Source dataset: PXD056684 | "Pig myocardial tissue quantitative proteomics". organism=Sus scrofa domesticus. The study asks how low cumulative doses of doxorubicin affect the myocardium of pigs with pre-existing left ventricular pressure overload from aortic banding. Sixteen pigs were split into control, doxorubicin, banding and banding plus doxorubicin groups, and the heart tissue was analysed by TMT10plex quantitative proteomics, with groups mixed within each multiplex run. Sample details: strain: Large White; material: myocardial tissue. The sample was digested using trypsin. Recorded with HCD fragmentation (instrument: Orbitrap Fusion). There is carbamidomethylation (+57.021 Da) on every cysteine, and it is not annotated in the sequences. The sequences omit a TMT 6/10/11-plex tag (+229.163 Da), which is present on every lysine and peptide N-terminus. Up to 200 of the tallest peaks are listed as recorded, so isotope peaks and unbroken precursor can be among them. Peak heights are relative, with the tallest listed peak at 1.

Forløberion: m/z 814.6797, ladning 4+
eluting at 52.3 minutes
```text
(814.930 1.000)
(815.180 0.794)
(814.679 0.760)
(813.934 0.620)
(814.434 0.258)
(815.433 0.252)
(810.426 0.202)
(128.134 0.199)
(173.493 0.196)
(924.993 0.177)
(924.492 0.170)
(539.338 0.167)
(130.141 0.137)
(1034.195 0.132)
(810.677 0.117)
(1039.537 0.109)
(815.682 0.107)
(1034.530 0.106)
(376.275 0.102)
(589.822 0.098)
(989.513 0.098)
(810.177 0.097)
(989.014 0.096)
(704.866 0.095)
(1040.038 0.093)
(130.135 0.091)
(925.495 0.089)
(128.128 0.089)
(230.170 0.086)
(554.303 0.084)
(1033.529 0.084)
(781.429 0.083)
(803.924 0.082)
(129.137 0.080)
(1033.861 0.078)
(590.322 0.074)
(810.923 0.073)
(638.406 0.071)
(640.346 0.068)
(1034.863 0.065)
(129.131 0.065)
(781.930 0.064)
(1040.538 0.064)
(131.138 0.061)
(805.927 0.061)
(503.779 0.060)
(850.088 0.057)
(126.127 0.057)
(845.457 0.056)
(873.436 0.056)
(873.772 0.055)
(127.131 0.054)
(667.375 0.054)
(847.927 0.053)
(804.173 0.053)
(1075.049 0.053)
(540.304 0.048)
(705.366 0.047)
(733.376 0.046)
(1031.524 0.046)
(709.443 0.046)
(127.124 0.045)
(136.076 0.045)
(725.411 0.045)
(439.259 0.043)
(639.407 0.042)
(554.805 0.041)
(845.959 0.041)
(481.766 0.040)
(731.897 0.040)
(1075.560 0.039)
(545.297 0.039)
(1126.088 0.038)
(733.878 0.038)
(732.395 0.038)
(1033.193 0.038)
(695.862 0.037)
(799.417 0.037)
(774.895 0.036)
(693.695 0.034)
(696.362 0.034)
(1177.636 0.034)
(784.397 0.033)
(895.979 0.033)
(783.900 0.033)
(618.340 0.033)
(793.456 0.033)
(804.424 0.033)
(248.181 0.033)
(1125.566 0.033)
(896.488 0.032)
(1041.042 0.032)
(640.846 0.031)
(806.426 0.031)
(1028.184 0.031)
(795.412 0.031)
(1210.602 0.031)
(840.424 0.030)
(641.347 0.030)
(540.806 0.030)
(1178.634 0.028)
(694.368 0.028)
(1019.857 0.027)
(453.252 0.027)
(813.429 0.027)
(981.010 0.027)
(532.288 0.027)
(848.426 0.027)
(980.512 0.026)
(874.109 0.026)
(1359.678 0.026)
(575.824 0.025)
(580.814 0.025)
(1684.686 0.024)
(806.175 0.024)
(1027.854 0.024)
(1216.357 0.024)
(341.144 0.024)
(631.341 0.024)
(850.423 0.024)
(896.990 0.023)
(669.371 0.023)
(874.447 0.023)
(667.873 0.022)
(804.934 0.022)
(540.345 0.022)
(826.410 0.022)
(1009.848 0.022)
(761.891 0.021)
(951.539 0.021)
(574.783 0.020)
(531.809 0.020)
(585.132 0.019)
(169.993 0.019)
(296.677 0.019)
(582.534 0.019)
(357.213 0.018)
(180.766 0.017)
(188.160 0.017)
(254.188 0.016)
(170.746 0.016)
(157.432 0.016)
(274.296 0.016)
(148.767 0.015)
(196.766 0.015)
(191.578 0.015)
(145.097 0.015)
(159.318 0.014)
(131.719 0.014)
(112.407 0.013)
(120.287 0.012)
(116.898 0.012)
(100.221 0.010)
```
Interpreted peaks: 376.275: y1, 539.338: y2, 638.406: y3, 709.443: y4, 951.539: y6, 1177.636: y8, 667.375: y9++, 731.897: y10++, 781.429: y11++, 845.457: y12++, 895.979: y13++, 924.492: y14++, 989.014: y15++, 1039.537: y16++, 1075.049: y17++, 453.252: b5++, 503.779: b6++, 554.303: b7++, 589.822: b8++, 640.346: b9++, 704.866: b10++, 733.376: b11++, 783.900: b12++, 847.927: b13++, 693.695: b16+++, 873.436: b21+++, 532.288: y7-NH3++, 725.411: b4-NH3, 545.297: b7-H2O++, 580.814: b8-H2O++, 631.341: b9-H2O++, 695.862: b10-H2O++, 774.895: b12-H2O++, 1031.524: b16-NH3++, 810.177: p-H2O++++, 810.426: p-NH3++++, 814.679: p++++, 341.144: PEN internal, 136.076: Y immonium, 230.170: tag ion, 126.127: reporter, 127.124: reporter, 127.131: reporter, 128.128: reporter, 128.134: reporter, 129.131: reporter, 129.137: reporter, 130.135: reporter, 130.141: reporter, 131.138: reporter, 540.345: y2 iso1, 554.805: b7++ iso1, 590.322: b8++ iso1, 639.407: y3 iso1, 640.846: b9++ iso1, 641.347: b9++ iso2, 667.873: y9++ iso1, 696.362: b10-H2O++ iso1, 705.366: b10++ iso1, 732.395: y10++ iso1, 733.878: b11++ iso1, 781.930: y11++ iso1, 784.397: b12++ iso1, 810.677: p-NH3++++ iso1, 810.923: p-NH3++++ iso2, 814.930: p++++ iso1, 815.180: p++++ iso2, 815.433: p++++ iso3, 845.959: y12++ iso1, 848.426: b13++ iso1, 873.772: b21+++ iso1, 874.109: b21+++ iso2, 874.447: b21+++ iso3, 896.488: y13++ iso1, 896.990: y13++ iso2, 924.993: y14++ iso1, 925.495: y14++ iso2, 989.513: y15++ iso1, 1040.038: y16++ iso1, 1040.538: y16++ iso2, 1041.042: y16++ iso3, 1075.560: y17++ iso1, 1178.634: y8 iso1
Likeliest peptide: VREQYTTATEGTQVERPENQAVYK (prob. 99%)
Modified residues: only the fixed ones
Molecular formula: C135[13C]8H229N37[15N]2O47
Mass error: -1.2 ppm
Intensity explained: 70%
Cleavages seen: 17 of 23
Residues the ladder does not order: V1-Y5, P17-E18, N19-Q20